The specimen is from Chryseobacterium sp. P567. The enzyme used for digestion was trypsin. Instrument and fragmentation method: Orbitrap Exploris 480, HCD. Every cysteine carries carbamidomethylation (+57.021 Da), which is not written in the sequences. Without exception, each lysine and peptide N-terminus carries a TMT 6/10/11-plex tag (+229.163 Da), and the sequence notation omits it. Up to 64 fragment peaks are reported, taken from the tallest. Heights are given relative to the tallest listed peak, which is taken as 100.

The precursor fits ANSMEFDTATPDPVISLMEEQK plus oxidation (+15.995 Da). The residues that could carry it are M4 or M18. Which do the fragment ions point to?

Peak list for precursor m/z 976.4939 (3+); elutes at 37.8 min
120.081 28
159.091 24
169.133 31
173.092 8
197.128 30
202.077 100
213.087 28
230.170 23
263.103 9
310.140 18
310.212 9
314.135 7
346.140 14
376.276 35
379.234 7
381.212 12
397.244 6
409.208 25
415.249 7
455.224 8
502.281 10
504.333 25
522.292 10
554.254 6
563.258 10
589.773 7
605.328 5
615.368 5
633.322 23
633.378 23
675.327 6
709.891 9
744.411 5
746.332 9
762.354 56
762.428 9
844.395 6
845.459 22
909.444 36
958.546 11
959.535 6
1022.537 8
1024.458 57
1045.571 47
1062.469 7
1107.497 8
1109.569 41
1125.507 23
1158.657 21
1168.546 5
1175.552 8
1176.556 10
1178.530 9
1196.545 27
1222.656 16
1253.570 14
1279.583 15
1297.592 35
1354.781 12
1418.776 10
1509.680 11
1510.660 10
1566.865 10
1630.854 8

Judged by b7 at 1024.458, y7 at 1109.569 and b10 at 1297.592, the fit is to M18 and not to M4. Localized to M18: ANSMEFDTATPDPVISLM[+15.9949]EEQK.

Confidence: very likely, 90%
Annotated peaks: 120.081 -> immonium F, 169.133 -> int PV-CO, 173.092 -> int TA, 197.128 -> int PV, 213.087 -> int PD, 230.170 -> tag ion, 263.103 -> int FD, 310.140 -> int PDP, 310.212 -> int PVI, 314.135 -> int TPD, 376.276 -> y1, 397.244 -> int PVIS, 409.208 -> int PDPV, 415.249 -> b2, 502.281 -> b3, 504.333 -> y2, 522.292 -> int PDPVI, 605.328 -> a4, 615.368 -> y3-H2O, 633.322 -> b4, 633.378 -> y3, 709.891 -> y10++, 744.411 -> y4-H2O, 845.459 -> y5-CH4SO, 1022.537 -> y6, 1024.458 -> b7, 1045.571 -> y7-CH4SO, 1107.497 -> b8-H2O, 1109.569 -> y7, 1125.507 -> b8, 1158.657 -> y8-CH4SO, 1168.546 -> a9, 1178.530 -> b9-H2O, 1196.545 -> b9, 1222.656 -> y8, 1279.583 -> b10-H2O, 1297.592 -> b10, 1354.781 -> y10-CH4SO, 1418.776 -> y10, 1509.680 -> b12, 1566.865 -> y12-CH4SO, 1630.854 -> y12